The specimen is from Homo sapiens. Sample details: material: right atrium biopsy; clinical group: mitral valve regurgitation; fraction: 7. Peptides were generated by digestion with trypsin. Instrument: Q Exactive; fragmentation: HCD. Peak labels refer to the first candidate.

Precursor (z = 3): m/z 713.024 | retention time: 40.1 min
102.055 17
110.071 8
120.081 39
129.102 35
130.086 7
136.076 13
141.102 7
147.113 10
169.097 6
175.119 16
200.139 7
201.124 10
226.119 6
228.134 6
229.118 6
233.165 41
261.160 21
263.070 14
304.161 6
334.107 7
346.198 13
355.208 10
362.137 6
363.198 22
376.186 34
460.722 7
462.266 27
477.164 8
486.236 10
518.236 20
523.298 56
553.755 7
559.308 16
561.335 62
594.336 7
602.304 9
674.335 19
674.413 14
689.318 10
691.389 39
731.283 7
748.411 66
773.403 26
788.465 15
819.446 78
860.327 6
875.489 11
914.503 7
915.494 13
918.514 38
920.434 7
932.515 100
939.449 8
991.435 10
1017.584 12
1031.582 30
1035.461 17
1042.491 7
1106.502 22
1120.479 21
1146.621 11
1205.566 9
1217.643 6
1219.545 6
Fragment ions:
- 102.055: imm E
- 110.071: imm H
- 120.081: imm F
- 129.102: y1-H2O
- 130.086: y1-NH3
- 141.102: int PA-CO
- 147.113: y1
- 169.097: int PA
- 200.139: y2-H2O
- 201.124: y2-NH3
- 226.119: int AGP
- 228.134: int VAG
- 229.118: int DL
- 233.165: a2
- 261.160: b2
- 346.198: y7++
- 355.208: y3
- 376.186: b3
- 523.298: y5
- 594.336: y6
- 691.389: y7
- 748.411: y8
- 819.446: y9
- 918.514: y10
- 991.435: b9
- 1017.584: y11
- 1120.479: b10
- 1146.621: y12
- 1219.545: b11
Proposed sequence: IFDLGSDNEEVVAGPAPAHAK [confident, 99%]
Modifications: none
Monoisotopic mass: 2136.0487 Da
Share of listed intensity explained: 52%
Protein match: F-box/WD repeat-containing protein 5 (FBXW5, Q969U6)
Protein positions: 279-299
Protein's organism: Homo sapiens
Residues whose order the peaks leave open: I1-F2, L4-E9, P17-A18, H19-A20